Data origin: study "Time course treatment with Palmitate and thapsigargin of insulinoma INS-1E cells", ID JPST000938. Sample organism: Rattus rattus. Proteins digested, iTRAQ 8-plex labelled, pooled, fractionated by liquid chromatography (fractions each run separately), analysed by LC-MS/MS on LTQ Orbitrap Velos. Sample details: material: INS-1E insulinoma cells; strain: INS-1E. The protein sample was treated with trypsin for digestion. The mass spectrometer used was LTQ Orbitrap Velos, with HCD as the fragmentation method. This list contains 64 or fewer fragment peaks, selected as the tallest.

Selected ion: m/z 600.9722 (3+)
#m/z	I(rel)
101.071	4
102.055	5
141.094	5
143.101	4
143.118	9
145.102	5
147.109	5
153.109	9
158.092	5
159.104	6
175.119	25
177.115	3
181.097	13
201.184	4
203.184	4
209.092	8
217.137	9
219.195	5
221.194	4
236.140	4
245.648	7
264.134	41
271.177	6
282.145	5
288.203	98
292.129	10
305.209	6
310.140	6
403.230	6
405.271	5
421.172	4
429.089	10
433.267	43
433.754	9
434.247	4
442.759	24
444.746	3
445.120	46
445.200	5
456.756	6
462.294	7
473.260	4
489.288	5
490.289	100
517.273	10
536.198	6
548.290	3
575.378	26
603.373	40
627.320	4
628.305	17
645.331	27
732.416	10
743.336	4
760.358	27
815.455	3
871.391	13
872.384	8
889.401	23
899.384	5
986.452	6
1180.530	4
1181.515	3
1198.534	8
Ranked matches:
  (itraq8)-QGIET(-h2o)PEDQNDLR [90%]
Modifications: an iTRAQ 8-plex tag on the N-terminus and dehydration on T5 | Molecular formula: C68[13C]7H121N22[15N]O28 | Theoretical neutral mass: 1799.8957 Da | Bond coverage: 12 of 12 | Measured neutral mass: 1799.895 Da
Labelled peaks:
  490.29 b2
  288.20 y2
  433.27 b1
  603.37 b3
  760.36 y6
  645.33 y5
  575.38 a3
  175.12 y1
  889.40 y7
  628.31 y5-NH3
  181.10 int. T(-h2o)P
  871.39 y7-H2O
  517.27 y4
  732.42 b4
  292.13 int. ET(-h2o)P-H2O
  872.38 y7-H2O 13C
  1198.53 y10
  462.29 a2
  986.45 y8
  271.18 y2-NH3
  305.21 cleaved tag
  310.14 int. ET(-h2o)P
  403.23 y3
  445.20 y7^2
  102.06 immonium E
  405.27 a1
  158.09 y1-NH3
  627.32 y5-H2O
  101.07 immonium Q
  1180.53 y10-H2O
  743.34 y6-NH3
  815.46 b5
  1181.52 y10-NH3